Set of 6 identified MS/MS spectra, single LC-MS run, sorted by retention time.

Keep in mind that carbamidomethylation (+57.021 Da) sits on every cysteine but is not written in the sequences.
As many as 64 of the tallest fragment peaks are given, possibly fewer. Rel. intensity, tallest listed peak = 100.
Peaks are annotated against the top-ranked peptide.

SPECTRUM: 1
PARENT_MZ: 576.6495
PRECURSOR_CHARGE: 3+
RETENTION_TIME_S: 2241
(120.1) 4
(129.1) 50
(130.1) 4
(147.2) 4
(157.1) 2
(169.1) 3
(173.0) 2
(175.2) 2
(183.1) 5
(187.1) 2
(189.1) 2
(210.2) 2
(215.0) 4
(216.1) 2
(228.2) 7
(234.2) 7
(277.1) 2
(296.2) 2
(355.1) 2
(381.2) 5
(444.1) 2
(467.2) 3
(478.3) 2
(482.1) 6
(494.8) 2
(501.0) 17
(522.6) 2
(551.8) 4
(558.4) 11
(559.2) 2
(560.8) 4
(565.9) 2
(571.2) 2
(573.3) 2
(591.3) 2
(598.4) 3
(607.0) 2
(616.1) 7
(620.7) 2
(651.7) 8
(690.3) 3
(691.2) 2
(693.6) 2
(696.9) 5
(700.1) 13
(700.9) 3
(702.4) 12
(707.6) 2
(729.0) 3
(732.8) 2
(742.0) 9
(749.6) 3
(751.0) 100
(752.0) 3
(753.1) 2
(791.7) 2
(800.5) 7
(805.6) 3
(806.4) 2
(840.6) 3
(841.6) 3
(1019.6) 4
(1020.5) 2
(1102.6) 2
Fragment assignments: 120.1 = immonium F; 129.1 = y1-H2O; 147.2 = y1; 228.2 = b2; 234.2 = y2; 381.2 = y3; 501.0 = y13+++; 598.4 = b6; 702.4 = y12++; 742.0 = y13-H2O++; 751.0 = y13++; 800.5 = y14++
Sequences that fit:
1) KVPTATRYETVTFSK	99%
Molecular formula: C78H126N20O24
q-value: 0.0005

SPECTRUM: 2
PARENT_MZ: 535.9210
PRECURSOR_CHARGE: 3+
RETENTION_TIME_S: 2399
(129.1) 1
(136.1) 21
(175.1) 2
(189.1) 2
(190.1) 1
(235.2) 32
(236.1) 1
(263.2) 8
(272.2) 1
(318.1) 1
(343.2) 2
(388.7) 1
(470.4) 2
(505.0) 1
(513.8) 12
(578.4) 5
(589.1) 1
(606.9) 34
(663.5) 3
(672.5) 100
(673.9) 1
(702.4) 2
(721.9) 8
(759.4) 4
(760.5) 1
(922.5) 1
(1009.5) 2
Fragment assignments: 136.1 = immonium Y; 175.1 = y1; 235.2 = a2; 263.2 = b2; 513.8 = y9++; 578.4 = y10++; 606.9 = y11++; 663.5 = y12-H2O++; 672.5 = y12++; 721.9 = y13++; 759.4 = y7-NH3; 760.5 = y7-NH3 iso1
Sequences that fit:
1) YVMGESYGGYRAPR	99%
Molecular formula: C71H104N20O21S
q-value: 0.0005

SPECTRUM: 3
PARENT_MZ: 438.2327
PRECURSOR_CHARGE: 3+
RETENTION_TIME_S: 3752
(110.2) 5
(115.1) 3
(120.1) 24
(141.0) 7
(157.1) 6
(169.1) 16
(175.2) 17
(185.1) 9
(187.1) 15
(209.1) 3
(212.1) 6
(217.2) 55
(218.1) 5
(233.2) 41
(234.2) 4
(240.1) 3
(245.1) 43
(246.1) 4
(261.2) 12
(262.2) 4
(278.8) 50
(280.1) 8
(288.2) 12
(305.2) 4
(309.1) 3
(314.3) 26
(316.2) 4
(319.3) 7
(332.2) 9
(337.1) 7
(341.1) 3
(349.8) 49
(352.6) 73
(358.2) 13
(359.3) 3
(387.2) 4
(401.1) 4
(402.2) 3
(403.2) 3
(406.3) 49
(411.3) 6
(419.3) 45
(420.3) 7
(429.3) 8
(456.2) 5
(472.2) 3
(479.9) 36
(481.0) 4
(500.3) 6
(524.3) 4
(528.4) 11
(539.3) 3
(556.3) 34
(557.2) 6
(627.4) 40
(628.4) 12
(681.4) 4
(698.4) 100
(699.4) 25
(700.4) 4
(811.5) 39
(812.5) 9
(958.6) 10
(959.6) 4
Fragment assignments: 110.2 = immonium H; 120.1 = immonium F; 157.1 = y1-H2O; 169.1 = b2-H2O; 175.2 = y1; 187.1 = b2; 240.1 = b3-H2O; 278.8 = y4++; 288.2 = y2; 314.3 = y5++; 337.1 = b4-H2O; 349.8 = y6++; 352.6 = y9+++; 406.3 = y7++; 419.3 = y3; 420.3 = y3 iso1; 479.9 = y8++; 528.4 = y9++; 539.3 = y4-NH3; 556.3 = y4; 557.2 = y4 iso1; 627.4 = y5; 628.4 = y5 iso1; 681.4 = y6-NH3; 698.4 = y6; 699.4 = y6 iso1; 811.5 = y7; 812.5 = y7 iso1; 958.6 = y8; 959.6 = y8 iso1
Sequences that fit:
1) EGAPFIAAHMIR	99%
Molecular formula: C59H93N17O15S
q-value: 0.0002

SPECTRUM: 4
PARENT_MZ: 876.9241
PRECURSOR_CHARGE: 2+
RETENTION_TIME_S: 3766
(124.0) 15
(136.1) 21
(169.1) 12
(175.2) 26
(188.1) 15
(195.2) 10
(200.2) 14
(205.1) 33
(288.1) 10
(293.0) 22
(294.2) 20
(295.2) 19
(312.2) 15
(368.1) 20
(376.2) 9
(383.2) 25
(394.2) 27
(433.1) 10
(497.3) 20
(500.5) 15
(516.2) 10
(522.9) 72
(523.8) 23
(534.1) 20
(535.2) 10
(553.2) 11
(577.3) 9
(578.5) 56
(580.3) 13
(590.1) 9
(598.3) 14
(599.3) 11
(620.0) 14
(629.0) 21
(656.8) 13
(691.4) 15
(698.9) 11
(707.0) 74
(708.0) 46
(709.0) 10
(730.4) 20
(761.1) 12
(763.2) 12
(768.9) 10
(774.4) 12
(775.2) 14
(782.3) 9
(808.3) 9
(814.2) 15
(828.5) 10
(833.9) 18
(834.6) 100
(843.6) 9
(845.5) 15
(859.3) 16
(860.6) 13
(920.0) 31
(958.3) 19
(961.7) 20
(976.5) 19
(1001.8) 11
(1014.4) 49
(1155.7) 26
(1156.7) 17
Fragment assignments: 136.1 = immonium Y; 175.2 = y1; 205.1 = b2; 312.2 = y2; 368.1 = b3; 383.2 = y3; 497.3 = b4; 578.5 = y11++; 580.3 = b5-H2O; 598.3 = b5; 629.0 = y12++; 730.4 = y6; 843.6 = y7; 1155.7 = y11; 1156.7 = y11 iso1
Sequences that fit:
1) GM(ox)YETPGGTIYALAHR	99%
Molecular formula: C77H117N21O24S
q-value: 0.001

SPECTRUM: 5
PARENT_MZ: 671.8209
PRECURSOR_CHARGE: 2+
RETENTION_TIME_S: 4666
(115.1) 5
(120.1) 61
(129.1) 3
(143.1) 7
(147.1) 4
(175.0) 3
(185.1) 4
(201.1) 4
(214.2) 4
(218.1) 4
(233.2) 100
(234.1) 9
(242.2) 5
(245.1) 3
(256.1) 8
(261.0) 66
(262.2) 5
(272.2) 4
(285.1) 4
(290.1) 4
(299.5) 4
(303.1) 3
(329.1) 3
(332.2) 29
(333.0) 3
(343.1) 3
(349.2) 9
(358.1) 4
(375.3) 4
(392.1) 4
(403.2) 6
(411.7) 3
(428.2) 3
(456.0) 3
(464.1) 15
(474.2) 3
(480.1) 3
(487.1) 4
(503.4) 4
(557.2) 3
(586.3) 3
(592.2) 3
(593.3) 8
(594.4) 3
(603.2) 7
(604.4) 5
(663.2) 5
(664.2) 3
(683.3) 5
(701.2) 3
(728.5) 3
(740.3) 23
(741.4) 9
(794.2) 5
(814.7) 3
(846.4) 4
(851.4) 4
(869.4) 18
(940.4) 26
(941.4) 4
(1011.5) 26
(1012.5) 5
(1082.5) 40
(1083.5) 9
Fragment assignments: 129.1 = y1-H2O; 147.1 = y1; 201.1 = y2-NH3; 218.1 = y2; 233.2 = a2; 261.0 = b2; 332.2 = b3; 349.2 = y3; 375.3 = a4; 403.2 = b4; 464.1 = y4; 474.2 = b5; 593.3 = y5; 594.4 = y5 iso1; 740.3 = y6; 741.4 = y6 iso1; 851.4 = y7-H2O; 869.4 = y7; 940.4 = y8; 941.4 = y8 iso1; 1011.5 = y9; 1012.5 = y9 iso1; 1082.5 = y10; 1083.5 = y10 iso1
Sequences that fit:
1) FLAAAEFEDMAK	99%
Molecular formula: C61H91N13O19S
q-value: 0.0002

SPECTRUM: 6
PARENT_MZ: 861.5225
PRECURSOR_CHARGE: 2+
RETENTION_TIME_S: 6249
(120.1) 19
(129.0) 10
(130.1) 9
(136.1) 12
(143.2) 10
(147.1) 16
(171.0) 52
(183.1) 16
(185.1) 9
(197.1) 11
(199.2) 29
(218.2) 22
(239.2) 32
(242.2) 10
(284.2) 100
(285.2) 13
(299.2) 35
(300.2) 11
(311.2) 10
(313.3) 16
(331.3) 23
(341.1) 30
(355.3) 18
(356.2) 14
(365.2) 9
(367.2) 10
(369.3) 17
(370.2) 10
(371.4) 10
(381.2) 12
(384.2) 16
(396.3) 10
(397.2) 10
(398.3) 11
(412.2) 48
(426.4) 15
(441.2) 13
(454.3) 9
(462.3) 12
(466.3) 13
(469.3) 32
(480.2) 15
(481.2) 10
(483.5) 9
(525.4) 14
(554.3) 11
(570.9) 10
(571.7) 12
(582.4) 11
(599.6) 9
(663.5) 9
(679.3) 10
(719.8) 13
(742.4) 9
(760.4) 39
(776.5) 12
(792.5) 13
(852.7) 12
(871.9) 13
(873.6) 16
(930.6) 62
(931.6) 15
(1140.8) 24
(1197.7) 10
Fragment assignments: 143.2 = a2; 147.1 = y1; 171.0 = b2; 218.2 = y2; 284.2 = b3; 313.3 = y3-H2O; 331.3 = y3; 369.3 = a4; 397.2 = b4; 426.4 = a5; 454.3 = b5; 462.3 = y4; 525.4 = b6; 570.9 = y11++; 582.4 = b7; 599.6 = y12++; 663.5 = y14++; 679.3 = b8; 760.4 = y7; 776.5 = y16++; 792.5 = b9; 852.7 = parent-H2O++; 873.6 = y8; 930.6 = y9; 931.6 = y9 iso1; 1140.8 = y11; 1197.7 = y12
Sequences that fit:
1) VAIIGAGPIGLGQLMLAK	99%
Molecular formula: C79H140N20O20S
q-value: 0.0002

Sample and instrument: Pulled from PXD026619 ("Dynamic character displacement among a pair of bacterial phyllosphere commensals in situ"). The study covers Rhizobium sp. Leaf68 and Sphingomonas sp. Leaf257. Digested with trypsin. For these measurements the instrument was Orbitrap Fusion and fragmentation was done by HCD. Fragment tolerance: 0.5 m/z.